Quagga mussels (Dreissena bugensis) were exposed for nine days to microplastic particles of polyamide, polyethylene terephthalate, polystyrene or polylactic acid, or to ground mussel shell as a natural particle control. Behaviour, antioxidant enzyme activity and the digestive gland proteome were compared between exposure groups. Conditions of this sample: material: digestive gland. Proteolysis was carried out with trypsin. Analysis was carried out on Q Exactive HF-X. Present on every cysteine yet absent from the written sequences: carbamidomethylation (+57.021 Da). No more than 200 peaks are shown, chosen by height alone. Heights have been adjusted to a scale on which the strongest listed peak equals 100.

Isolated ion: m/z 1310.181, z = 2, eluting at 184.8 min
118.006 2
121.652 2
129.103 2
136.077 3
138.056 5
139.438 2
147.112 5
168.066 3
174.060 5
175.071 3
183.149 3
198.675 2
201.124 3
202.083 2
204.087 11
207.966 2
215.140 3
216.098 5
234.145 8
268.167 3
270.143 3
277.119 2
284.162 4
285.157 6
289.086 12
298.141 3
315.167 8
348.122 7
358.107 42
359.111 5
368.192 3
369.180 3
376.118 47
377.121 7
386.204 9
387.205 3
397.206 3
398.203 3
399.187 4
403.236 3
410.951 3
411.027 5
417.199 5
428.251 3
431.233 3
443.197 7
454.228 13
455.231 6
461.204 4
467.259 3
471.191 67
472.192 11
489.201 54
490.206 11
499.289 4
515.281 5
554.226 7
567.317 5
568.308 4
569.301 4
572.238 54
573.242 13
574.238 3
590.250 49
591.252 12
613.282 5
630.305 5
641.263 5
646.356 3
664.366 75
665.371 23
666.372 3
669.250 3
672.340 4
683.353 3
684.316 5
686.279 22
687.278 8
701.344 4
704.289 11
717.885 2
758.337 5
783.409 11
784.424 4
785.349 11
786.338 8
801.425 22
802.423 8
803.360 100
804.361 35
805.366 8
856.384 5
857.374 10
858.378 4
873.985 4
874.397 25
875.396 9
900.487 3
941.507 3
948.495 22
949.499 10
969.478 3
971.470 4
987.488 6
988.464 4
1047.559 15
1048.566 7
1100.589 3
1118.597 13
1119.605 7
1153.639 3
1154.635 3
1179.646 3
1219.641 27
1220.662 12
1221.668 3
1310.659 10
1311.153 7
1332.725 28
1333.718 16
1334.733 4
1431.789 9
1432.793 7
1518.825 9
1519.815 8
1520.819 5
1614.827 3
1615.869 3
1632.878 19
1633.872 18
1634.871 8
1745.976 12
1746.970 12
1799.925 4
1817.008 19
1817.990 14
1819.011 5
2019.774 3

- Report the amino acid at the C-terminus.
  Lysine, symbol K.

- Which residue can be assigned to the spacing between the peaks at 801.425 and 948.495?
  The gap amounts to 147.070; the matching residue is phenylalanine (F) at residue mass 147.068.

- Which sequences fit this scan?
  * [Acetyl]-MDSLTNVAINSVITAVFHPIGYSK (prob. 99%)

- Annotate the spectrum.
  b7+ (803.360); y6+ (664.366); b4-H2O+ (471.191); b5-H2O+ (572.238); b4+ (489.201); b5+ (590.250); b3+ (376.118); b3-H2O+ (358.107); b7+ 13C (804.361); y12+ (1332.725); y11+ (1219.641); b8+ (874.397); y6+ 13C (665.371); y7+ (801.425); y8+ (948.495); b6-H2O+ (686.279); y15+ (1632.878); y17+ (1817.008); y15+ 13C (1633.872); y12+ 13C (1333.718); y9+ (1047.559); y4+ (454.228); b5-H2O+ 13C (573.242); y10+ (1118.597); y16+ (1745.976); b5+ 13C (591.252); y16+ 13C (1746.970); b2+ (289.086); b6+ (704.289); b4+ 13C (490.206); y7-H2O+ (783.409); b4-H2O+ 13C (472.192); b7-H2O+ (785.349); b8-NH3+ (857.374); y8+ 13C (949.499); y14+ (1518.825); b8+ 13C (875.396); int(TNVA) (386.204); y13+ (1431.789); b6-H2O+ 13C (687.278); y14+ 13C (1519.815); int(TNV) (315.167); b7-NH3+ (786.338); y7+ 13C (802.423); b7+ 13C2 (805.366); y15+ 13C2 (1634.871); y2+ (234.145); a3+ (348.122); y9+ 13C (1048.566); b3+ 13C (377.121); y13+ 13C (1432.793); y10+ 13C (1119.605); b9+ (987.488); int(NVA) (285.157); y4+ 13C (455.231); y5+ (567.317); b3-H2O+ 13C (359.111); int(TN) (216.098); b1+ (174.060); b8-H2O+ (856.384); int(DSLT) (417.199); y1+ (147.112); y14+ 13C2 (1520.819); a4+ (461.204); b8-NH3+ 13C (858.378); int(PIG) (268.167); y3+ (397.206); y6+ 13C2 (666.372); y15-NH3+ (1615.869); int(TNVA) 13C (387.205); int(LT) (215.140); y17-NH3++ (900.487); int(SL) (201.124); y10-H2O+ (1100.589); b9-H2O+ (969.478); int(LTNV) (428.251); y6-H2O+ (646.356); immonium Y (136.077); y1-H2O+ (129.103); int(NS) (202.083)

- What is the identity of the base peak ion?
  That peak, m/z 803.360, is b7+: the first 7 residues (MDSLTNV), charge 1+.

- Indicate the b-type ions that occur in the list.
  b1, b2, b3, b4, b5, b6, b7, b8 and b9.